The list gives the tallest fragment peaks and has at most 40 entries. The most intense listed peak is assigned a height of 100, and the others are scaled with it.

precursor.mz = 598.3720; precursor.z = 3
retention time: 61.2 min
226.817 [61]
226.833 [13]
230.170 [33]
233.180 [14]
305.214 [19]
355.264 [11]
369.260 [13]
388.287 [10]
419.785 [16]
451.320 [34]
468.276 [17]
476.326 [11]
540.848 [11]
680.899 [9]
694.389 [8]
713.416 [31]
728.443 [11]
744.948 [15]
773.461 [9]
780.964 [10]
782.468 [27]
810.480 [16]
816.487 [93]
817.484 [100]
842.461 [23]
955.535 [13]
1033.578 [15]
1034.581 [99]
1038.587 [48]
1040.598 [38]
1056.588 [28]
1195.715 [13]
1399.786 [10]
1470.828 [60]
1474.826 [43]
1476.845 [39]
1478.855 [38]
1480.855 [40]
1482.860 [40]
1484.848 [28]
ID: (tmtpro)-K(tmtpro)TLEDFK(tmtpro) - very high, 99%
Calculated monoisotopic mass: 1792.0916 Da
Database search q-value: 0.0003
Taxon: Bdellovibrio bacteriovorus
Measured neutral mass: 1792.094 Da
Stretches of unproven order: none
Marked peaks:
| m/z | ion |
|---|---|
| 305.21 | cleaved tag |
| 369.26 | b1++ |
| 419.79 | b2++ |
| 451.32 | y1 |
| 476.33 | b3++ |
| 540.85 | b4++ |
| 713.42 | y3 |
| 842.46 | y4 |
| 955.54 | y5 |
| 1038.59 | y6-H2O |
| 1056.59 | y6 |
| 1195.72 | b5 |

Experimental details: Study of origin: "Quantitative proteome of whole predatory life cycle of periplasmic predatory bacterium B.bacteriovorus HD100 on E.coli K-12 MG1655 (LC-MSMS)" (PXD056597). The analysed material came from Bdellovibrio bacteriovorus HD100. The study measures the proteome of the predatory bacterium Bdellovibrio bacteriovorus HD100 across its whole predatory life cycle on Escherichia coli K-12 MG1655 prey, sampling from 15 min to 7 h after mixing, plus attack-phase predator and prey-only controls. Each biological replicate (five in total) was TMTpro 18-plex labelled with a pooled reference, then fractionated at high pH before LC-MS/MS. Conditions of this sample: strain: HD100 and K-12 MG1655; material: cell pellet; genotype: wild type; medium: Ca/HEPES buffer. The proteins underwent trypsin digestion. Spectra were acquired on Orbitrap Fusion Lumos.